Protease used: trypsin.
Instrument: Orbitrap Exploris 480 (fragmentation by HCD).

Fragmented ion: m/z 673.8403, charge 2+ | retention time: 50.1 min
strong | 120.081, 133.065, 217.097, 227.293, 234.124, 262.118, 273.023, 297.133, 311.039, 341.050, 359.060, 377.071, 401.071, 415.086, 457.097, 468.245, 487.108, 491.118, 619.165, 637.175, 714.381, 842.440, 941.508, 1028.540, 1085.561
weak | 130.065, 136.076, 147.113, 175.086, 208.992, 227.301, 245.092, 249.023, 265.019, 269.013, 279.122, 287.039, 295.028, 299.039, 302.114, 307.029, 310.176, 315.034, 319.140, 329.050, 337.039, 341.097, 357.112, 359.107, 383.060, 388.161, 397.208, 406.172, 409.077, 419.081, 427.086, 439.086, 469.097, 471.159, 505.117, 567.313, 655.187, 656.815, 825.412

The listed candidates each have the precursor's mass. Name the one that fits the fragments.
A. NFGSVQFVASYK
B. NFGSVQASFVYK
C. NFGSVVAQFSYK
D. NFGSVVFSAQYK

A. b and y ion matches: 13 for A, 10 for B, 10 for C and 9 for D.

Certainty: very high, 99%
Peak identities:
| m/z | ion |
|---|---|
| 147.113 | y1 |
| 310.176 | y2 |
| 397.208 | y3 |
| 468.245 | y4 |
| 567.313 | y5 |
| 714.381 | y6 |
| 842.440 | y7 |
| 941.508 | y8 |
| 1028.540 | y9 |
| 1085.561 | y10 |
| 262.118 | b2 |
| 319.140 | b3 |
| 406.172 | b4 |
| 825.412 | y7-NH3 |
| 245.092 | b2-NH3 |
| 302.114 | b3-NH3 |
| 388.161 | b4-H2O |
| 234.124 | a2 |
| 120.081 | imm(F) |
| 136.076 | imm(Y) |